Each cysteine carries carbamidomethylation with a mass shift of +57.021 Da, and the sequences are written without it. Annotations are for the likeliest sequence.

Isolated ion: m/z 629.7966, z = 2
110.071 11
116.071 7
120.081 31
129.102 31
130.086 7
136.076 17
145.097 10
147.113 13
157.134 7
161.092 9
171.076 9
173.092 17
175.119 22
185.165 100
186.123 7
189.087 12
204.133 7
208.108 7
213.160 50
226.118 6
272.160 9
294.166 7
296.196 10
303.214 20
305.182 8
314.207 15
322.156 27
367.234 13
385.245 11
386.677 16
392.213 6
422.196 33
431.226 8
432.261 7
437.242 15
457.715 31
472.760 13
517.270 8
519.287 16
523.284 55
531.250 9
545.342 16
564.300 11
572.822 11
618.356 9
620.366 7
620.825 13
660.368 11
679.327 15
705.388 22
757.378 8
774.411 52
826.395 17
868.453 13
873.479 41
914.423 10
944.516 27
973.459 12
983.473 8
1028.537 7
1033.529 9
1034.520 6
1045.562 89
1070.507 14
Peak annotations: 175.119 = y1 | 432.261 = y4 | 519.287 = y5 | 618.356 = y6 | 705.388 = y7 | 868.453 = y8 | 983.473 = y9 | 1070.507 = y10 | 189.087 = b2 | 171.076 = b2-H2O | 161.092 = a2 | 136.076 = immonium Y
Proposed peptide: STSDYSVSVSAR (0.90)
Chemical formula: C51H83N15O22; Matched intensity: 14%; Bonds covered: 8 of 11; Protein's organism: Nasonia vitripennis; Observed mass: 1257.579 Da
Likely interfering peptide: LVTAVNDIEKR (2+), giving 213.160 = b2 | 303.214 = y2 | 314.207 = b3 | 385.245 = b4 | 545.342 = y4 | 660.368 = y5 | 774.411 = y6 | 873.479 = y7 | 944.516 = y8 | 1045.562 = y9

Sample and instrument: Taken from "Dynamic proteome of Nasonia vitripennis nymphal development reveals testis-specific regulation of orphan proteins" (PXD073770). The sample under study is from Nasonia vitripennis. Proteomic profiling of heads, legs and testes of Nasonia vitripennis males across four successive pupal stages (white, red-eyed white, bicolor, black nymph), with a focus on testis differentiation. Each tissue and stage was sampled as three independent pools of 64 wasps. Proteins were digested with trypsin. Spectra were acquired on Q Exactive HF.